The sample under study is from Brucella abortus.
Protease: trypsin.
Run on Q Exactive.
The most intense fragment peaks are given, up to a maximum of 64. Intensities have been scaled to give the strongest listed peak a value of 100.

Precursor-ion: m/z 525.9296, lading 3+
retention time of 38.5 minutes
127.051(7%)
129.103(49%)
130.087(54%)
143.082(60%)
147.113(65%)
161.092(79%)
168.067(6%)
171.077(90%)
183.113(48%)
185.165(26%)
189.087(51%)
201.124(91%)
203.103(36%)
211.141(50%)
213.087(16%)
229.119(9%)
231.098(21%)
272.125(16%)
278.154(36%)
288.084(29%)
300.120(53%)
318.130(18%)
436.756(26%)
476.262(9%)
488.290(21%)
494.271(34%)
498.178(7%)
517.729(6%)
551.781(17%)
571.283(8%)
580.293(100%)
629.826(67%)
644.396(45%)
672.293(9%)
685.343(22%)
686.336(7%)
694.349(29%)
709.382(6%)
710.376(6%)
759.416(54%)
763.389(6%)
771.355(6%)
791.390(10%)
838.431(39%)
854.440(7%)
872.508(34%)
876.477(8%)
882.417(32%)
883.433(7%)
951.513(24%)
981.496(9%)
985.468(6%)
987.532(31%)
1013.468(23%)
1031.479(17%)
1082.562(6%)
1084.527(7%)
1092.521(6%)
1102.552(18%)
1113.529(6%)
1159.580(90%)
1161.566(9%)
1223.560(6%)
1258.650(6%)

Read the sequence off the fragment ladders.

Precursor m/z 525.9296 at 3+ works out to 1574.767 Da neutral mass.

From the C-terminus, the y series, with water plus one proton (19.018) as its origin:
y1 147.113: +128.095 = K
y2 278.154: +131.041 = M
y4 488.290: +210.136 = a gap consistent with L/I + P
y5 644.396: +156.106 = R
y6 759.416: +115.020 = D
y7 872.508: +113.092 = L/I
y8 987.532: +115.024 = D
y9 1102.552: +115.020 = D
y10 1159.580: +57.028 = G
y11 1258.650: +99.070 = V
From the final y ion to the full peptide (MH+): 317.12 = a gap consistent with M + W

With a proton (1.007) as the starting point, the b ladder from the N-terminus reads:
b2 189.087: +188.080 = a gap consistent with G + M, or S + T
b3 318.130: +129.043 = E

Putting the steps together: {188.080}EVGDDLDR{210.136}MK. This is not a full sequence. Read L as L or I.

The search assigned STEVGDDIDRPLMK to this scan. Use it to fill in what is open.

- ST: calculated 188.080, observed 188.080
- PL: calculated 210.137, observed 210.136
The whole peptide comes to 1574.761 Da, against 1574.767 measured.

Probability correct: 99%
Matched peaks:
y1 147.11
y2 278.15
y4 488.29
y5 644.40
y6 759.42
y7 872.51
y7++ 436.76
y8 987.53
y8++ 494.27
y9 1102.55
y9++ 551.78
y10 1159.58
y10++ 580.29
y11 1258.65
y11++ 629.83
y12++ 694.35
b2 189.09
b3 318.13
y1-H2O 129.10
y1-NH3 130.09
y10-H2O++ 571.28
y12-H2O++ 685.34
b2-H2O 171.08
b3-H2O 300.12
a2 161.09
internal-EV-CO 201.12
internal-TE-CO 203.10
internal-TE-H2O 213.09
internal-EV 229.12
internal-TE 231.10
internal-VGD 272.13
internal-GDD 288.08